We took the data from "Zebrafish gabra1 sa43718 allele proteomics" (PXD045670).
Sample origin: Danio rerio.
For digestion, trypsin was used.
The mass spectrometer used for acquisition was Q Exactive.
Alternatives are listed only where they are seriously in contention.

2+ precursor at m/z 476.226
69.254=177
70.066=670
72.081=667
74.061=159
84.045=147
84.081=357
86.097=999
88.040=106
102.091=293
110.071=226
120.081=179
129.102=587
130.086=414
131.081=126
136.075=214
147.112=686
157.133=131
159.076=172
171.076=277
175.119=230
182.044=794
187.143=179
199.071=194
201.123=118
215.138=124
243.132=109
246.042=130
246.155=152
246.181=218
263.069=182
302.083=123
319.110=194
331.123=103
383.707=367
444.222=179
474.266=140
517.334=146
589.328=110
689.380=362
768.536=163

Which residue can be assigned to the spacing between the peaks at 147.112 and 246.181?
Observed 99.069, residue mass 99.068, matched to valine (V).

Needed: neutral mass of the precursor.
Subtract 1.00728 from the m/z and multiply the result by 2: 950.437 Da.

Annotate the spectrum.
imm V (72.081); imm K-NH3 (84.081); imm L/I (86.097); a(1) (88.040); y(1)-H2O (129.102); y(1)-NH3 (130.086); y(1) (147.112); b(2)-CH4SO (199.071); y(2) (246.181); b(2) (263.069); b(3)-H2O (302.083); GDSA internal (331.123); precursor-CH4SO²⁺ (444.222); y(5) (517.334); y(7) (689.380)

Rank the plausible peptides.
1. DM[Oxidation]GDSALVK	0.99

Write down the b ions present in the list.
b2.

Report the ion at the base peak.
Ion: imm L/I. m/z: 86.097. Corresponds to the immonium ion of leucine or isoleucine.

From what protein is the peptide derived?
Neurofilament medium chain a (nefma, F1QCR7), residues 192 to 200.

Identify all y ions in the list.
y1, y2, y5 and y7.